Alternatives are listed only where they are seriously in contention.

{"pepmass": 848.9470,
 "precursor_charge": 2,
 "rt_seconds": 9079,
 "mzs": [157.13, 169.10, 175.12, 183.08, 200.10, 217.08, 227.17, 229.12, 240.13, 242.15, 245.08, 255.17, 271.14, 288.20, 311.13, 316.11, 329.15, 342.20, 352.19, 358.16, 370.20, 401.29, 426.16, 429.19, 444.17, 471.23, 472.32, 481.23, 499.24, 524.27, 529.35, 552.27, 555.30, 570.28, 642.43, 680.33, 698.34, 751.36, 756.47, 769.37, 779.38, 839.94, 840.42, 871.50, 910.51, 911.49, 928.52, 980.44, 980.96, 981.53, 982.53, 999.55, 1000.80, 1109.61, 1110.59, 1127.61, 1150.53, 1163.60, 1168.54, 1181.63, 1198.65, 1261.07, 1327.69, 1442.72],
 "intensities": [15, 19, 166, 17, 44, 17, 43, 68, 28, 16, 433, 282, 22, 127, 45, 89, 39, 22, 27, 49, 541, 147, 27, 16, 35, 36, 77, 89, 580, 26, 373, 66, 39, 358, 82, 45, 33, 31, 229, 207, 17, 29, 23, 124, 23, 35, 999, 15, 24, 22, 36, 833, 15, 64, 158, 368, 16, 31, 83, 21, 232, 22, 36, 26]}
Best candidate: (fo)-LLDEAQAGDNIGALLR
How sure: 85%
Also possible: something else (15%)
Mods: formylation on the N-terminus
Molecular formula: C72H121N21O26
Share of listed intensity explained: 96%
Bond coverage: 14 of 15
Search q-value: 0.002
Residues the ladder does not order: L1-L2
Annotated peaks:
mz,ion
175.12,y1
200.10,int(AQ)
217.08,int(DE-CO)
227.17,a2
229.12,int(LD)
242.15,int(IGA)
245.08,int(DE)
255.17,b2
271.14,int(AQA)
288.20,y2
311.13,int(EAQ-H2O)
316.11,int(DEA)
329.15,int(EAQ)
342.20,a3
352.19,b3-H2O
358.16,int(LDE)
370.20,b3
401.29,y3
429.19,int(LDEA)
444.17,int(DEAQ)
472.32,y4
481.23,b4-H2O
499.24,b4
529.35,y5
552.27,b5-H2O
555.30,y11-H2O++
570.28,b5
642.43,y6
680.33,b6-H2O
698.34,b6
751.36,b7-H2O
756.47,y7
769.37,b7
839.94,precursor-H2O++
871.50,y8
910.51,y9-H2O
911.49,y9-NH3
928.52,y9
982.53,y10-NH3
999.55,y10
1109.61,y11-H2O
1110.59,y11-NH3
1127.61,y11
1150.53,b11-H2O
1168.54,b11
1181.63,y12-NH3
1198.65,y12
1327.69,y13
1442.72,y14

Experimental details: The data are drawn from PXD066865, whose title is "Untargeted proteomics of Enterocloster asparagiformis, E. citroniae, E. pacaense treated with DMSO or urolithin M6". Study of urolithin metabolism by gut Enterocloster species. Cultures of E. asparagiformis, E. citroniae and E. pacaense were treated with urolithin M6 or DMSO vehicle, and untargeted proteomics was used to find proteins induced by the urolithin, leading to a 10-hydroxy urolithin dehydroxylase operon (uxd). The sample: material: cell lysate; treatment: vehicle (DMSO); time: 4 h. The proteins were cleaved with trypsin. The spectra were recorded on Orbitrap Fusion.